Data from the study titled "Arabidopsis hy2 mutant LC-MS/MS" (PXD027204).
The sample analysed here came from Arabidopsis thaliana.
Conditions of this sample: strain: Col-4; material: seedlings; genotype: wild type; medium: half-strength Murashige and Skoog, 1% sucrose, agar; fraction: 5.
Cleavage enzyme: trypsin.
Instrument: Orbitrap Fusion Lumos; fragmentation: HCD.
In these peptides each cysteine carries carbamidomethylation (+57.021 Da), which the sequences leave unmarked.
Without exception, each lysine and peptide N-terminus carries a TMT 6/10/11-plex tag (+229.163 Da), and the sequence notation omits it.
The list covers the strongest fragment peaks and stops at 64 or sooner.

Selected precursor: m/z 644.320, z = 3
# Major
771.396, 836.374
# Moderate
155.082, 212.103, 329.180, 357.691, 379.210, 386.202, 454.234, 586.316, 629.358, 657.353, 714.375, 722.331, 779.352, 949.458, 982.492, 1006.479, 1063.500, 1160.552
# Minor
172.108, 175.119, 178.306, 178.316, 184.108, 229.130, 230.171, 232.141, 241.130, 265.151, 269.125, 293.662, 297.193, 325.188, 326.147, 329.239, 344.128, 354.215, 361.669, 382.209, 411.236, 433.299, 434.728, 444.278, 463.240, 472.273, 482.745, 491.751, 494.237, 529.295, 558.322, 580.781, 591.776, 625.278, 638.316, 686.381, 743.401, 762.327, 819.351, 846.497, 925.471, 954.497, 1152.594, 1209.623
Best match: GGQGGAGGPGGLGGPMDFGR (high, 99%)
Molecular formula: C78[13C]4H128N25[15N]O26S
Backbone bonds with an ion: 17 of 19
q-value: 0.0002
Neutral mass: 1929.938 Da
Annotation: internal GP = 155.082, y(1) = 175.119, internal GGP = 212.103, tag ion = 230.171, y(2) = 232.141, internal GGPG = 269.125, internal PGGL = 325.188, internal PMD = 344.128, y(6)++ = 361.669, y(3) = 379.210, internal PGGLG = 382.209, a(3) = 444.278, b(3) = 472.273, y(4) = 494.237, b(4) = 529.295, a(5) = 558.322, y(12)++ = 580.781, b(5) = 586.316, y(5) = 625.278, a(6) = 629.358, precursor-H2O+++ = 638.316, b(6) = 657.353, a(7) = 686.381, b(7) = 714.375, y(6) = 722.331, a(8) = 743.401, y(7)-NH3 = 762.327, b(8) = 771.396, y(7) = 779.352, y(8)-NH3 = 819.351, y(8) = 836.374, b(10) = 925.471, y(9) = 949.458, a(11) = 954.497, b(11) = 982.492, y(10) = 1006.479, y(11) = 1063.500, b(13) = 1152.594, y(12) = 1160.552, b(14) = 1209.623